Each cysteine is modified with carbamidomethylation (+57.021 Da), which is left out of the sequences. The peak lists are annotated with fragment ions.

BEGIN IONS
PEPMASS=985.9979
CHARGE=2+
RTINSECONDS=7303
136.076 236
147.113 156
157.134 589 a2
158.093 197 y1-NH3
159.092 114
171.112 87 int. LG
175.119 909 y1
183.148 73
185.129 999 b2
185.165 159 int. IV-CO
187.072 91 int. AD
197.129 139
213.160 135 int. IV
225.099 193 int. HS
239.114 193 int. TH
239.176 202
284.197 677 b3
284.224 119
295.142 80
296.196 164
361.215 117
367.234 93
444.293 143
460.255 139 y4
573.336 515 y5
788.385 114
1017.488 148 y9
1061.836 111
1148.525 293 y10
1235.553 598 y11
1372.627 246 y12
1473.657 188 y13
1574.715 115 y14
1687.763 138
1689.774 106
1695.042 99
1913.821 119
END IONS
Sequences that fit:
1. AIVLTTHSMEEADILGDR	near certain
Modifications: none; Chemical formula: C83H139N23O30S; Theoretical neutral mass: 1969.9779 Da; Bond coverage: 11 of 17; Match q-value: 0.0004; Observed mass: 1969.981 Da; Stretches of unproven order: A1-I2, E10-D13, L15-D17

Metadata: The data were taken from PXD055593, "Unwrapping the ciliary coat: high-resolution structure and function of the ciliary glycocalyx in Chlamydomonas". This sample is of Chlamydomonas reinhardtii origin. Experimental condition: strain: M32; genotype: wild type; material: isolated cilia. For digestion, trypsin was used. Instrument used: Q Exactive HF. Fragmentation used: HCD.